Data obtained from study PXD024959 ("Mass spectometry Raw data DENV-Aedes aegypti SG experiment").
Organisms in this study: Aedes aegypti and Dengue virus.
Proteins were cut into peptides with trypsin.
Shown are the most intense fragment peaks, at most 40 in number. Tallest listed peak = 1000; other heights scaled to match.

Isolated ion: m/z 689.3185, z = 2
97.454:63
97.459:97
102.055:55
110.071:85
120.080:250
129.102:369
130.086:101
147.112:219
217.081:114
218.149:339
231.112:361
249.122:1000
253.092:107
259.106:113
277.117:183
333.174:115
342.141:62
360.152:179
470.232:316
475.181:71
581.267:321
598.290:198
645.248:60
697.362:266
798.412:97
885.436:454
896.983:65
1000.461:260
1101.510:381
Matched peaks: 102.06 a(1)+ | 110.07 imm. H | 120.08 imm. F | 129.10 y(1)-H2O+ | 130.09 y(1)-NH3+ | 147.11 y(1)+ | 217.08 internal-TD | 218.15 y(2)+ | 249.12 a(2)+ | 253.09 internal-HD | 259.11 b(2)-H2O+ | 277.12 b(2)+ | 333.17 y(3)+ | 360.15 b(3)-H2O+ | 470.23 y(4)+ | 475.18 b(4)-H2O+ | 581.27 y(5)-NH3+ | 598.29 y(5)+ | 697.36 y(6)+ | 798.41 y(7)+ | 885.44 y(8)+ | 1000.46 y(9)+ | 1101.51 y(10)+
Peptide: EFTDSTVQHDAK 99%
Error: +1.2 ppm; Intensity explained: 89%; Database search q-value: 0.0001; Source protein: AAEL017349-PA (AaeL_AAEL017349, J9E9U8); Observed mass: 1376.622 Da